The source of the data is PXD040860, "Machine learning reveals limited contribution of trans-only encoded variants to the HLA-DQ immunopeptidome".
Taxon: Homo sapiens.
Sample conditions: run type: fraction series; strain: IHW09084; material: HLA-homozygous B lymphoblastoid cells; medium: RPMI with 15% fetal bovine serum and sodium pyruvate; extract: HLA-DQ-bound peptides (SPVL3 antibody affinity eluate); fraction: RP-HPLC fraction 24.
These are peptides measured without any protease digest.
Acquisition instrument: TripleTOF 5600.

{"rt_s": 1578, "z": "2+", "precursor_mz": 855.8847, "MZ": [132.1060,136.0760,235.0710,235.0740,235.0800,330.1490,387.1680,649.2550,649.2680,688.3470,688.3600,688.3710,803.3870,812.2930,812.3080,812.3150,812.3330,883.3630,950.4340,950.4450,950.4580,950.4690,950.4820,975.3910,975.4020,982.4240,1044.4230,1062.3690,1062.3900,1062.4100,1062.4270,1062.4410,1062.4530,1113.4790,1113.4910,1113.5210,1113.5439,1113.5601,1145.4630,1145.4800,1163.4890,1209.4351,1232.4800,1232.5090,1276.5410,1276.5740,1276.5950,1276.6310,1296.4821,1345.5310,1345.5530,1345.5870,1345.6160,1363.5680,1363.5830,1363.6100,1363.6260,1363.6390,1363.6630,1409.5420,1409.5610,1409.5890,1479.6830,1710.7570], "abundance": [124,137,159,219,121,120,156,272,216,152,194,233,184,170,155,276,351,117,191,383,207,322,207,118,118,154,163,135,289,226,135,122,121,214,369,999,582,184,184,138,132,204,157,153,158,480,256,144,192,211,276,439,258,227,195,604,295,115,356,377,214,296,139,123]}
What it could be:
#1 LSM(ox)SYYFDRDDVAL, probability 0.99
Modifications: oxidation on M3 | Molecular formula: C76H111N17O26S | From protein: Ferritin heavy chain (FTH1, P02794) | Neutral mass: 1709.755 Da | Order not fixed by the main ion series: L1-M3, R9-D11, V12-L14
Fragment matches: 136.0760: Y immonium | 330.1490: b3-H2O | 688.3600: y6 | 803.3870: y7 | 950.4580: y8 | 1113.5210: y9 | 1276.5740: y10 | 1363.6100: y11 | 1409.5610: b11 | 1710.7570: prec